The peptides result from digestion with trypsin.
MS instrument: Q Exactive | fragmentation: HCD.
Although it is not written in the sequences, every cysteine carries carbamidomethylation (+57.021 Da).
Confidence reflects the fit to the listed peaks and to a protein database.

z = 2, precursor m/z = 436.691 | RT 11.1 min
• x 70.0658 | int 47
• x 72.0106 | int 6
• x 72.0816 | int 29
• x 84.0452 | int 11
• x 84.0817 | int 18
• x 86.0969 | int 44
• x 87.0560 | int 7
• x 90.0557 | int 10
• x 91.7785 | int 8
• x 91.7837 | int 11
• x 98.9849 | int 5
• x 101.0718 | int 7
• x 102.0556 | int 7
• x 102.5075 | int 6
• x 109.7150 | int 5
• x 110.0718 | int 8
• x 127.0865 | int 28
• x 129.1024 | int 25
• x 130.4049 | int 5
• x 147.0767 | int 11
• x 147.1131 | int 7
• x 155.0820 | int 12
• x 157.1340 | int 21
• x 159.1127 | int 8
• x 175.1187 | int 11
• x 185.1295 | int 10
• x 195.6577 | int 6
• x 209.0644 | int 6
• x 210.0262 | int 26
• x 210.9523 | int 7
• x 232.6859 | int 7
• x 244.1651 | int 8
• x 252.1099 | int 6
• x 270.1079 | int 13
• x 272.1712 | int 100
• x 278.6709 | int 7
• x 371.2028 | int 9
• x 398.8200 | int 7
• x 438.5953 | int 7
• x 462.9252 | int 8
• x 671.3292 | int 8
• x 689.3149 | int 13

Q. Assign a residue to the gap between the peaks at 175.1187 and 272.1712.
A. The residue mass of proline (P) is 97.0528, which matches the gap of 97.0525.

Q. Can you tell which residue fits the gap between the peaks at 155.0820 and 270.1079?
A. The interval measures 115.0259 and matches aspartate (D), residue mass 115.0269.

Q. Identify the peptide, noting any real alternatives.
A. GPDTDDPR (prob. 0.90)

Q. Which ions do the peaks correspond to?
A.
70.0658: imm P
127.0865: a2
155.0820: b2
175.1187: y1
270.1079: b3
272.1712: y2

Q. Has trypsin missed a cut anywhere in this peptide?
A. There are none.

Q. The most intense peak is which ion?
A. Identity of m/z 272.1712: y2 - the last 2 residues (PR), charge 1+.